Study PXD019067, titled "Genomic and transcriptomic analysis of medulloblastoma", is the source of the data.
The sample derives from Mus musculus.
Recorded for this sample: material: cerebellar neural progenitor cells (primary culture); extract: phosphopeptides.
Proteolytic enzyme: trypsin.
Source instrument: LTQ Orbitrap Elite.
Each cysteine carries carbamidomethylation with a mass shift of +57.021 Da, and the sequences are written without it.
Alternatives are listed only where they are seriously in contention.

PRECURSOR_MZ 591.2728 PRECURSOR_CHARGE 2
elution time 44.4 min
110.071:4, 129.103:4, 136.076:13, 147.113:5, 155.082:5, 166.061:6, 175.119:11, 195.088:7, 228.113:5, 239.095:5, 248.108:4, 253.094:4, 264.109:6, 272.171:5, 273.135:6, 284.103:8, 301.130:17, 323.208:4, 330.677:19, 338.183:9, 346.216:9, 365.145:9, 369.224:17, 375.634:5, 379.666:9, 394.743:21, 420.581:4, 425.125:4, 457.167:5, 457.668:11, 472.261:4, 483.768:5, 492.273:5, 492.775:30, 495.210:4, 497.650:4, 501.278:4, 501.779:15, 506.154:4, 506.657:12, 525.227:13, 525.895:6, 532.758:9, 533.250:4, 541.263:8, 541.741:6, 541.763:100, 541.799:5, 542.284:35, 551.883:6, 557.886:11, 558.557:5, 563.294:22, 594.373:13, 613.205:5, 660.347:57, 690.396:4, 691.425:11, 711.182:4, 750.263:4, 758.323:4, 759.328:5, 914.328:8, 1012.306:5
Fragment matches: y1 at 175.119, y2 at 272.171, y3 at 369.224, y5 at 594.373, y6 at 691.425, y6(2+) at 346.216, y7(2+) at 394.743, b9-H2O(2+) at 495.210, precursor-H3PO4(2+) at 542.284
Candidate: (pyro)-QDS(ph)PPPKPPR
Match confidence: confident, 99%
Molecular formula: C49H77N14O18P | Monoisotopic mass: 1180.5278 Da | Source protein: Tyrosine-protein phosphatase non-receptor type 12 (Ptpn12, P35831) | Protein positions: 329-338 | Taxon: Mus musculus | Residues the ladder does not order: Q1-S3, P6-K7